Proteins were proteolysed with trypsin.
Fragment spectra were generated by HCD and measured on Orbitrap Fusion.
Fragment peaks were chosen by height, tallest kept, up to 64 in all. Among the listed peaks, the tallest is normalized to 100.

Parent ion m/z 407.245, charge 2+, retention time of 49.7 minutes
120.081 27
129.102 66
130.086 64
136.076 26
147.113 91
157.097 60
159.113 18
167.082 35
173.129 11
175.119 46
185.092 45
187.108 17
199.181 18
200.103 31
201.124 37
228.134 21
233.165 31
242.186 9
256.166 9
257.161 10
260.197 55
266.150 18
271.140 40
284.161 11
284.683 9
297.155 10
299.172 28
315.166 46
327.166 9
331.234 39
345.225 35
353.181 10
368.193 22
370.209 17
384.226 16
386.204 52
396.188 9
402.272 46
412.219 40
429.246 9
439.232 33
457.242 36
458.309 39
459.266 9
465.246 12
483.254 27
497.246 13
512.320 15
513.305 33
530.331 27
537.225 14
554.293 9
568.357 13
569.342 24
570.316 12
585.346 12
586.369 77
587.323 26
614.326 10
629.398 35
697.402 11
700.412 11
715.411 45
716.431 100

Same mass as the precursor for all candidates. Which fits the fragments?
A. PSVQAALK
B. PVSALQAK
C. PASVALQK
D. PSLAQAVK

Answer: A
Ion matches (b and y): 12 for A, 4 for B, 2 for C and 4 for D.

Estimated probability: 0.99
Marked peaks:
| m/z | ion |
|---|---|
| 129.102 | y1-H2O |
| 130.086 | y1-NH3 |
| 147.113 | y1 |
| 157.097 | a2 |
| 159.113 | int. SV-CO |
| 167.082 | b2-H2O |
| 185.092 | b2 |
| 187.108 | int. SV |
| 200.103 | int. QA |
| 228.134 | int. VQ |
| 242.186 | y2-H2O |
| 256.166 | a3 |
| 260.197 | y2 |
| 266.150 | b3-H2O |
| 271.140 | int. QAA |
| 284.161 | b3 |
| 297.155 | int. SVQ-H2O |
| 299.172 | int. VQA |
| 315.166 | int. SVQ |
| 331.234 | y3 |
| 370.209 | int. VQAA |
| 384.226 | a4 |
| 386.204 | int. SVQA |
| 402.272 | y4 |
| 412.219 | b4 |
| 465.246 | b5-H2O |
| 483.254 | b5 |
| 513.305 | y5-NH3 |
| 530.331 | y5 |
| 554.293 | b6 |
| 629.398 | y6 |
| 716.431 | y7 |